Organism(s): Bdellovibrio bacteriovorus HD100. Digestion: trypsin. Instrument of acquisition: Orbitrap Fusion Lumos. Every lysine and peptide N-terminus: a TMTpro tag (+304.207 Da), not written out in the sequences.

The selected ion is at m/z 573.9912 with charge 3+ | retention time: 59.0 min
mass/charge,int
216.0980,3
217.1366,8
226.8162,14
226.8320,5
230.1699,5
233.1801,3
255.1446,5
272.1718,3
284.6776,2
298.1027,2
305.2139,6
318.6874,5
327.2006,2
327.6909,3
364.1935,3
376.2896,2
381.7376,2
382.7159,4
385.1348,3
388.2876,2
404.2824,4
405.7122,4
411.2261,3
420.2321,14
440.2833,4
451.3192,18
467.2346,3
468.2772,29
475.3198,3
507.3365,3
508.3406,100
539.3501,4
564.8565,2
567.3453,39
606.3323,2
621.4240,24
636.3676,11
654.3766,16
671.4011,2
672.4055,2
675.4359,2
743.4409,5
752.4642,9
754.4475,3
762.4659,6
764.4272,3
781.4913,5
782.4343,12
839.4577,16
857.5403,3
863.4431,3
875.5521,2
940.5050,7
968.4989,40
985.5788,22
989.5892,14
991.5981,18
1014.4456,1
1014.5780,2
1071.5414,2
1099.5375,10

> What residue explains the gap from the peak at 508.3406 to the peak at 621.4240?
Peak-to-peak difference 113.0834; matches leucine or isoleucine (L/I), residue mass 113.0841.

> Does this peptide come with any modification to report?
No modifications to list.

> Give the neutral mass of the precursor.
Subtract 1.00728 from the m/z and multiply the result by 3: 1718.952 Da.

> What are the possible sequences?
YVSQGEMIGK
Confidence: confident

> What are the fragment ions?
451.3192 y1+, 508.3406 y2+, 621.4240 y3+, 752.4642 y4+, 468.2772 b1+, 567.3453 b2+, 654.3766 b3+, 782.4343 b4+, 839.4577 b5+, 968.4989 b6+, 1099.5375 b7+, 636.3676 b3-H2O+, 764.4272 b4-H2O+, 440.2833 a1+, 539.3501 a2+, 940.5050 a6+, 1071.5414 a7+, 216.0980 int SQ, 305.2139 tag ion
Likely interfering peptide: VATVSLPR, charge 2, m/z 573.86; its peaks: 272.1718 y2+, 475.3198 b2+, 672.4055 y6+, 675.4359 b4+, 743.4409 y7+, 762.4659 b5+, 875.5521 b6+